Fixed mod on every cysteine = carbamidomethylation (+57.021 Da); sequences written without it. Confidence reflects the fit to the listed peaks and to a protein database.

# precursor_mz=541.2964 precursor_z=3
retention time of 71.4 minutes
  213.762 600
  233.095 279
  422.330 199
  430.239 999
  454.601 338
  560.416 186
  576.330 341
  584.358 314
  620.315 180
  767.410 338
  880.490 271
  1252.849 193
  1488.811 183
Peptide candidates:
1. MEPITK(+42.01)ISHIPASR (probable)
Formula: C71H120N20O21S | Theoretical neutral mass: 1620.8658 Da | Precursor error: +1.0 ppm | Bond coverage: 5 of 13 | Source protein: E3 ubiquitin-protein ligase Jade-2 (JADE2, Q9NQC1) | Taxon: Homo sapiens | Precursor neutral mass: 1620.867 Da | Order not shown by the fragments: M1-E2, P3-I4, T5-K6, S8-I10, P11-R14
Peak assignments: 430.239 is y4+ | 576.330 is y10++ | 454.601 is y12+++ | 767.410 is y7+ | 233.095 is a2+ | 880.490 is y8+

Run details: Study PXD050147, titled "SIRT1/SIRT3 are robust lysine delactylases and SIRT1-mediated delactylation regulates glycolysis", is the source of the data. In terms of species, the sample is from Homo sapiens. Sample conditions: strain: HepG2; material: cells; health: hepatoblastoma; genotype: wild type; extract: lysine acetylation peptide enrichment (pan anti-Kac). Cleavage enzyme: trypsin. Mass spectrometer Q Exactive HF, fragmentation HCD.